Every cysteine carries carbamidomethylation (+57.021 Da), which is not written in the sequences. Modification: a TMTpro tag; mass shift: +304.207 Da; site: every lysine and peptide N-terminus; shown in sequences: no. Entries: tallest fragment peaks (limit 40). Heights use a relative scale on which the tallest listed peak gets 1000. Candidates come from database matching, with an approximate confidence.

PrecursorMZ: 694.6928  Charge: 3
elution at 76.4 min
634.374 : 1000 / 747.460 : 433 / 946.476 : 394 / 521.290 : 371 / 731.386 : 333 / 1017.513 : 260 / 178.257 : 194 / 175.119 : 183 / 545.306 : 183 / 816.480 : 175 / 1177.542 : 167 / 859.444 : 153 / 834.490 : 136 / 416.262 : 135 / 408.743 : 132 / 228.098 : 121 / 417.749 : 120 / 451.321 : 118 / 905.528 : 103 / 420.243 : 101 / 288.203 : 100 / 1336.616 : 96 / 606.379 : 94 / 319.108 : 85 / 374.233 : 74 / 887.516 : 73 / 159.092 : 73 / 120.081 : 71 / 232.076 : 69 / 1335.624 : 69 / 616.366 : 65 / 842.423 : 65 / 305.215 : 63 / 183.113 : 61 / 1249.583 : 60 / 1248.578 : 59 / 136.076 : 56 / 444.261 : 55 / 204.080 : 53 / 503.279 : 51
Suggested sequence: DTLISACASQWEQLR (99%)
Error: +1.4 ppm | Explained intensity: 84% | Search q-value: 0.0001 | Protein: E3 ubiquitin-protein ligase TRIM47 (Trim47, Q8C0E3) | Location: 375-389 | Order not shown by the fragments: none
Labelled peaks:
mz,ion
634.374,b3
747.460,b4
946.476,y7
521.290,b2
731.386,y5
1017.513,y8
175.119,y1
545.306,y4
816.480,b5-H2O
1177.542,y9
859.444,y6
834.490,b5
416.262,y3
905.528,b6
420.243,b1
288.203,y2
1336.616,y11 M+1
606.379,a3
319.108,internal SAC
887.516,b6-H2O
159.092,imm(W)
232.076,internal AC
1335.624,y11
616.366,b3-H2O
842.423,y6-NH3
305.215,intact tag
1249.583,y10 M+1
1248.578,y10
204.080,internal AC-CO
503.279,b2-H2O

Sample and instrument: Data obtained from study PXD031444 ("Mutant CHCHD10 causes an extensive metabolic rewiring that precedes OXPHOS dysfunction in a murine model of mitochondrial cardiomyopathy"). This one is from Mus musculus. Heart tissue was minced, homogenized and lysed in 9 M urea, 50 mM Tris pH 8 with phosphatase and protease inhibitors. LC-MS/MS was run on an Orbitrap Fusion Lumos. Experimental condition: material: heart. Proteins were cut into peptides with trypsin. The spectra come from Orbitrap Fusion Lumos, and fragmentation was by HCD.